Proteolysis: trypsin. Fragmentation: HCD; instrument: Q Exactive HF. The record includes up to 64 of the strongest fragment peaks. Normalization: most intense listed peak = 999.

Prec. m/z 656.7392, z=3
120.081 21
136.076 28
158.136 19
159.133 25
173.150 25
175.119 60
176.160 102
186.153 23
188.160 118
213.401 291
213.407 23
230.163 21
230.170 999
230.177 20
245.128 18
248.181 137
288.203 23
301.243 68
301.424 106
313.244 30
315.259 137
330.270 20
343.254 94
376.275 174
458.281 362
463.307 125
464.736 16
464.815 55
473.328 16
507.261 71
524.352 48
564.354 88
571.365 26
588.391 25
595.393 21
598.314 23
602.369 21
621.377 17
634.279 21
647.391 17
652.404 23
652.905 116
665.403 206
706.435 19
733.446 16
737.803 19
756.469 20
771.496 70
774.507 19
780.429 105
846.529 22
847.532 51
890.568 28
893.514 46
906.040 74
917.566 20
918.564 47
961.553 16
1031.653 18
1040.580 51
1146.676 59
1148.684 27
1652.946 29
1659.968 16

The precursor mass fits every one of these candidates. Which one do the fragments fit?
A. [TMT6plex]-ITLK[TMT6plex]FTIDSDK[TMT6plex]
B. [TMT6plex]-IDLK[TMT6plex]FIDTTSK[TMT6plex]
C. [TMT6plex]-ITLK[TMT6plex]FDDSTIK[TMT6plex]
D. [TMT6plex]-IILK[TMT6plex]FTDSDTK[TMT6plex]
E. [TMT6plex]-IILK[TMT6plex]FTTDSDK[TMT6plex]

B, which is [TMT6plex]-IDLK[TMT6plex]FIDTTSK[TMT6plex]. Series b and y, matched ions: 2 for A, 12 for B, 2 for C, 2 for D and 2 for E.

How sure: almost certain
Peak identities: 230.170 tag ion; 458.281 b2; 665.403 y4; 376.275 y1; 315.259 a1; 463.307 y2; 780.429 y5; 343.254 b1; 564.354 y3; 464.815 b4(2+); 1040.580 y7; 893.514 y6; 571.365 b3; 652.404 b7(2+); 120.081 F immonium; 647.391 y4-H2O; 733.446 DLK[TMT6plex]F internal